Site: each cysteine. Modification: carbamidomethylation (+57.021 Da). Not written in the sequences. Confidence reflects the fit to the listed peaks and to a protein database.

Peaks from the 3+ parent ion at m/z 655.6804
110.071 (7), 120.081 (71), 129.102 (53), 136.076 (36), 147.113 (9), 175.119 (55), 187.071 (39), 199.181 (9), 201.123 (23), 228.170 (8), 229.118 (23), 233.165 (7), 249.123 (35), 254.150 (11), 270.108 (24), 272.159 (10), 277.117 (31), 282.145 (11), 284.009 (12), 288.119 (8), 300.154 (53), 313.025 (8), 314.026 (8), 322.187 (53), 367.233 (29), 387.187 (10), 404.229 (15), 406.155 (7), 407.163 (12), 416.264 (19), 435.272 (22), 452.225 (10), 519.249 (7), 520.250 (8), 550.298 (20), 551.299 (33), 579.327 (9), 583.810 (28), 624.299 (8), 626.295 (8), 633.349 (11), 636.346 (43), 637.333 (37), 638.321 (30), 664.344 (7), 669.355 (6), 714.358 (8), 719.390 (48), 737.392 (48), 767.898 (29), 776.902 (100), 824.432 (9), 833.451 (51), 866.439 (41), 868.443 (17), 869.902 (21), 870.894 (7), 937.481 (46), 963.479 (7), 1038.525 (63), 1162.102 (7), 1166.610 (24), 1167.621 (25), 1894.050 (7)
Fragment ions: immonium Y = 136.076; y(1)+ = 175.119; b(2)+ = 187.071; int ID-CO = 201.123; int VK = 228.170; int ID = 229.118; int DTA-H2O = 270.108; a(3)+ = 272.159; b(3)-H2O+ = 282.145; int DTA = 288.119; b(3)+ = 300.154; int DTAV = 387.187; y(3)+ = 416.264; b(11)++ = 550.298; y(4)+ = 579.327; y(10)++ = 583.810; y(11)++ = 633.349; y(5)+ = 636.346; y(13)++ = 719.390; y(6)+ = 737.392; y(14)-H2O++ = 767.898; y(14)++ = 776.902; y(15)-H2O++ = 824.432; y(15)++ = 833.451; y(7)+ = 866.439; y(8)+ = 937.481; y(9)+ = 1038.525; y(10)+ = 1166.610; y(10)+ iso1 = 1167.621
Matches:
1. EGLIDTAVKTAETGYIQR (0.99)
Chemical formula: C85H141N23O30
Precursor error: -1.1 ppm
Explained intensity: 59%

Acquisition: The material is from Homo sapiens. Enzyme used for proteolysis: trypsin. Acquired with HCD fragmentation.